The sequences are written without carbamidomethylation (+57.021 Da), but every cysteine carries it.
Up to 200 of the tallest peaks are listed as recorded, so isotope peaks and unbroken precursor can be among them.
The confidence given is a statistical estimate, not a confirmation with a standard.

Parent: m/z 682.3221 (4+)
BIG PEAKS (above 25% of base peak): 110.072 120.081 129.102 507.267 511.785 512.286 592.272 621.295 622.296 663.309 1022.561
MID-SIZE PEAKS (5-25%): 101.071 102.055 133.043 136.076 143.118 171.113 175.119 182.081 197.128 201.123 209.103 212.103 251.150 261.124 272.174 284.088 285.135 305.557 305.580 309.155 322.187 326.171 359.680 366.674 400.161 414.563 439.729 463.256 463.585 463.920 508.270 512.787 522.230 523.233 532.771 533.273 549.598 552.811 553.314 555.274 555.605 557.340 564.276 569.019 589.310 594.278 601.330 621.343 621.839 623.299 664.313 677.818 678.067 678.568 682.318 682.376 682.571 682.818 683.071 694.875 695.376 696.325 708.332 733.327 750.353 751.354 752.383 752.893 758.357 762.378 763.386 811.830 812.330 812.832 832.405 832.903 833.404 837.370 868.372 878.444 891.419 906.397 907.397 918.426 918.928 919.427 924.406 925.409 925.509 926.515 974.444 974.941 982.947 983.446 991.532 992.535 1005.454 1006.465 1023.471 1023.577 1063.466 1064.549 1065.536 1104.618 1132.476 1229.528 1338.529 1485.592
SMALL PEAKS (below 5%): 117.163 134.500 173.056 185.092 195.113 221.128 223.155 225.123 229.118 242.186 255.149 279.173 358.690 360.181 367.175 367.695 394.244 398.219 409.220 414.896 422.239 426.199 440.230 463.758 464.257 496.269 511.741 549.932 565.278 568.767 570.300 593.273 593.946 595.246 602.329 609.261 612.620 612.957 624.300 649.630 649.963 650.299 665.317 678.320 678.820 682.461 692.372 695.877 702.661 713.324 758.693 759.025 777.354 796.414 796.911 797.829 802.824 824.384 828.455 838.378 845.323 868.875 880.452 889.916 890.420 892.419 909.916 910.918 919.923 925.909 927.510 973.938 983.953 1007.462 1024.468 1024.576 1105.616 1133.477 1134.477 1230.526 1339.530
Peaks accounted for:
175.119 y1 +R
322.187 y2 +F
507.267 y4 +GQ
622.296 y5 +D
750.353 y6 +Q
878.444 y7 +K
439.729 y7++
991.532 y8 +L
496.269 y8++
1104.618 y9 +I
552.811 y9++
621.343 y10++ +H
414.563 y10+++
694.875 y11++ +F
463.585 y11+++
752.383 y12++ +D
832.405 y13++ +C
555.274 y13+++
889.916 y14++ +D
918.426 y15++ +G
612.620 y15+++
982.947 y16++ +E
225.123 b2 +[Gln->pyro-Glu]-QL
326.171 b3 +T
592.272 b5 +EH
663.309 b6 +A
762.378 b7 +V
891.419 b8 +E
1063.466 b10 +GD
1338.529 b12 +CD
1485.592 b13 +F
811.830 b14++ +H
868.372 b15++ +I
733.327 y6-NH3
366.674 y6-H2O++
909.916 y15-NH3++
973.938 y16-H2O++
974.444 y16-NH3++
1023.471 y17-H2O++
802.824 b14-H2O++
197.128 a2
564.276 a5
677.818 parent-H2O++++
678.067 parent-NH3++++
682.318 parent++++
143.118 internal AV-CO
171.113 internal AV
173.056 internal GD
201.123 internal VE-CO
209.103 internal HA
223.155 internal HI-CO
229.118 internal VE
242.186 internal LK
251.150 internal HI
285.135 internal FH
398.219 internal FHI
400.161 internal DFH
101.071 imm. Q
102.055 imm. E
110.072 imm. H
120.081 imm. F
133.043 imm. C(cam)
367.175 y6-H2O++ iso1
414.896 y10+++ iso1
440.230 y7++ iso1
463.920 y11+++ iso1
464.257 y11+++ iso2
508.270 y4 iso1
553.314 y9++ iso1
555.605 y13+++ iso1
565.278 a5 iso1
593.273 b5 iso1
612.957 y15+++ iso1
621.839 y10++ iso1
623.299 y5 iso1
624.300 y5 iso2
664.313 b6 iso1
665.317 b6 iso2
678.320 parent-NH3++++ iso1
678.568 parent-NH3++++ iso2
678.820 parent-NH3++++ iso3
682.571 parent++++ iso1
682.818 parent++++ iso2
683.071 parent++++ iso3
695.376 y11++ iso1
695.877 y11++ iso2
751.354 y6 iso1
763.386 b7 iso1
812.330 b14++ iso1
812.832 b14++ iso2
832.903 y13++ iso1
833.404 y13++ iso2
868.875 b15++ iso1
890.420 y14++ iso1
892.419 b8 iso1
918.928 y15++ iso1
919.427 y15++ iso2
919.923 y15++ iso3
974.941 y16-NH3++ iso1
983.446 y16++ iso1
983.953 y16++ iso2
992.535 y8 iso1
1105.616 y9 iso1
1339.530 b12 iso1
Call: [Gln->pyro-Glu]-QLTEHAVEGDCDFHILKQDGQFR - 99%
Formula: C118H176N34O39S
Intensity explained: 56%
Backbone bonds with an ion: 19 of 22
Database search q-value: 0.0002
Protein match: Alpha-2-HS-glycoprotein (Ahsg, P29699)
Protein's organism: Mus musculus
Order taken from the database: Q1-L2, E4-H5, G20-Q21

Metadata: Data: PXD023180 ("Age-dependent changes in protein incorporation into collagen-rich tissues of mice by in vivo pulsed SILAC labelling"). Sample origin: Mus musculus. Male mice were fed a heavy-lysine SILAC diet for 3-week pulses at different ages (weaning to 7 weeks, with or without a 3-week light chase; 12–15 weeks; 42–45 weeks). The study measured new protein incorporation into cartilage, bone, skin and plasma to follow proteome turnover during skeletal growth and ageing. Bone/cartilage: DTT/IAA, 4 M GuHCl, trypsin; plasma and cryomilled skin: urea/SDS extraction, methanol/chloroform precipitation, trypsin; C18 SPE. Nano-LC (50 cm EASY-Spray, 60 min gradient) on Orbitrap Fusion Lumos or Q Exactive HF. Recorded for this sample: treatment: pulsed SILAC heavy lysine diet. The sample was digested using trypsin. For these spectra the fragmentation method was HCD.